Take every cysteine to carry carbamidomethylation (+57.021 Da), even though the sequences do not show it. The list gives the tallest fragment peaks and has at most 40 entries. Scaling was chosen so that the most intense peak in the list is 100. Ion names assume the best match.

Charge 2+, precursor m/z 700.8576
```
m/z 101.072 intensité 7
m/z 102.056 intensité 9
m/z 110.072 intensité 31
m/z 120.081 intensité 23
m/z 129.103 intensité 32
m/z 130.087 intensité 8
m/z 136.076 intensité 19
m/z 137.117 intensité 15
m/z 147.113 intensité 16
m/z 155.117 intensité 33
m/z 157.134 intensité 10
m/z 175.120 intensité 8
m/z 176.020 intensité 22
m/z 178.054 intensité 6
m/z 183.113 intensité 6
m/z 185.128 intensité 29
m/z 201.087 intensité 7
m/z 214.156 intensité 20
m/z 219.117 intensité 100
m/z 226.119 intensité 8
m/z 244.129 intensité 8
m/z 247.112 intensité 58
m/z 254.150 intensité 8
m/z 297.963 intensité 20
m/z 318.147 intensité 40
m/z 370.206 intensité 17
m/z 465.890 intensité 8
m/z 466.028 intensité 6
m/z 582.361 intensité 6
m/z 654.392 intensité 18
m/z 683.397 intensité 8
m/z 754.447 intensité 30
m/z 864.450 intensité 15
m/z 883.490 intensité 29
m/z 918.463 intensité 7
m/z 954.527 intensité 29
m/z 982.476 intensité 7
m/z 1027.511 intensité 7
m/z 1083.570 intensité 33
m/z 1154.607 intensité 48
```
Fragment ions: 219.117 = a2 | 247.112 = b2 | 1154.607 = y11 | 318.147 = b3 | 1083.570 = y10 | 754.447 = y7 | 883.490 = y8 | 954.527 = y9 | 185.128 = y1 | 370.206 = y3 | 102.056 = immonium E | 254.150 = b3-CH4SO | 201.087 = int(AE) | 101.072 = immonium Q | 582.361 = y5 | 183.113 = b2-CH4SO
Top hit: M(ox)VAEAEATVLGQR(+10) (near certain, 99%)
PTMs: oxidation on M1 and a heavy SILAC label on R13
Formula: C51[13C]6H99N13[15N]4O21S
Mass error: +0.1 ppm
From protein: Cingulin (CGN, Q9P2M7)
Location: 705-717
Neutral mass: 1399.701 Da
Residues the ladder does not order: M1-V2, A7-T8, V9-L10, G11-Q12

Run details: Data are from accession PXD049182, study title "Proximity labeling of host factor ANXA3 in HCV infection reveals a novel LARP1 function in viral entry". Experimental condition: organism: Homo sapiens; hepatitis C virus; strain: Huh7.5; material: cell lysate streptavidin pull-down; extract: biotinylated proteins, streptavidin enrichment, in-gel trypsin digest. Proteins were cut into peptides with trypsin. Mass spectrometer: Q Exactive. Fragmentation method: HCD.